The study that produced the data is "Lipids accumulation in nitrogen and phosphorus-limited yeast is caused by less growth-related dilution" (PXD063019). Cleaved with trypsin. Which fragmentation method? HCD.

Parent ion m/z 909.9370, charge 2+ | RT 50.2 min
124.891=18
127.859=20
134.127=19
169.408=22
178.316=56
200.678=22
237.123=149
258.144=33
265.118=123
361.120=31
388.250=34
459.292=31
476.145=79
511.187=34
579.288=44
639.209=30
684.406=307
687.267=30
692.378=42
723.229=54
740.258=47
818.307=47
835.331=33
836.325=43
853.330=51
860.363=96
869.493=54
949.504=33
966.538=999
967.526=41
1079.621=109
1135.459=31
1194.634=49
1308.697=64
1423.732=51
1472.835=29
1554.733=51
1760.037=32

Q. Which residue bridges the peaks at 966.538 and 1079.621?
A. The observed gap, 113.083, agrees with the residue mass of leucine or isoleucine (L/I), 113.084.

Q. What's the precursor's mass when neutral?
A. 1817.859 Da, from (m/z − 1.00728) × 2.

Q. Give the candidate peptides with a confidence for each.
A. TYMDNDLPGQPQALQK - 99%

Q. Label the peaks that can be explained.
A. 237.12 [a2], 258.14 [y2-NH3], 265.12 [b2], 361.12 [internal MDN], 388.25 [y3], 459.29 [y4], 476.15 [internal MDND], 511.19 [b4], 579.29 [internal PGQPQA], 684.41 [y6], 723.23 [b6-NH3], 740.26 [b6], 835.33 [b7-H2O], 836.33 [b7-NH3], 853.33 [b7], 869.49 [y8], 949.50 [y9-NH3], 966.54 [y9], 1079.62 [y10], 1135.46 [b10], 1194.63 [y11], 1308.70 [y12], 1423.73 [y13], 1554.73 [y14]

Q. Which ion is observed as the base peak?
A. The ion y9 gives the peak at m/z 966.538; it corresponds to the last 9 residues (PGQPQALQK), charge 1+.